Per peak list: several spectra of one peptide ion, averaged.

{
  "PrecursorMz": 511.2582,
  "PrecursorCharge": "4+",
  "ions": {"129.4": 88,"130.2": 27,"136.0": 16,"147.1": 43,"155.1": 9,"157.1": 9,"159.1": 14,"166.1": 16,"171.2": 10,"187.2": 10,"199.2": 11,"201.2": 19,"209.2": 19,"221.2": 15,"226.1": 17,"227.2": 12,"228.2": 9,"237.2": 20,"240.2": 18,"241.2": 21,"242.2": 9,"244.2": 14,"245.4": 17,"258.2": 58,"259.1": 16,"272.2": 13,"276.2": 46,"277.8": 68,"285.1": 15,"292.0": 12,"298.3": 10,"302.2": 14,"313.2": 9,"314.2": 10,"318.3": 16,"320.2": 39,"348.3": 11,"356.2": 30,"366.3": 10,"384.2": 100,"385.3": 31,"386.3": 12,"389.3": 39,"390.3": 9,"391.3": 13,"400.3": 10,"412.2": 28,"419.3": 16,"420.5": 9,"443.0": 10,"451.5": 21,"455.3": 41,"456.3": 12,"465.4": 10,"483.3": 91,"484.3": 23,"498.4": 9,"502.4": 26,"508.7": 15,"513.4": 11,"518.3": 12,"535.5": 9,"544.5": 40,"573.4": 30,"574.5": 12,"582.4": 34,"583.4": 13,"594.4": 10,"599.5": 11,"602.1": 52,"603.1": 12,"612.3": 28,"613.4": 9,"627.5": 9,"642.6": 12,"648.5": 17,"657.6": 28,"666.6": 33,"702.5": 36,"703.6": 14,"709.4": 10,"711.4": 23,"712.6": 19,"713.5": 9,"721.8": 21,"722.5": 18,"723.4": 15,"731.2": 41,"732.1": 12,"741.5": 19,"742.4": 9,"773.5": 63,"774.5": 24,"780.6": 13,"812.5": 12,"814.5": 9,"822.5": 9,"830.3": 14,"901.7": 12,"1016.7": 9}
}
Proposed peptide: VM[Oxidation]HVVEEDADKAEALIEK (99%)
PTMs: oxidation on M2
Elemental formula: C87H144N22O32S
Intensity explained: 45%
Residues whose order the peaks leave open: V1-H3
Fragment matches: 130.2: y1-NH3, 147.1: y1, 276.2: y2, 356.2: a3 or b6^2+, 366.3: b3-H2O, 384.2: b3, 385.3: b3 iso1, 389.3: y3, 390.3: y3 iso1, 483.3: b4, 484.3: b4 iso1, 502.4: y4, 544.5: y10^2+, 573.4: y5, 574.5: y5 iso1, 582.4: b5, 583.4: b5 iso1, 602.1: y11^2+, 666.6: y12^2+, 702.5: y6, 703.6: y6 iso1, 711.4: b6, 731.2: y13^2+, 773.5: y7, 774.5: y7 iso1, 780.6: y14^2+, 812.5: a7, 822.5: b7-H2O, 830.3: y15^2+, 901.7: y8, 1016.7: y9

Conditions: Source organism: Zea mays. The technique used to fragment the peptides was HCD. MS2 resolution: low (0.5 m/z tolerance).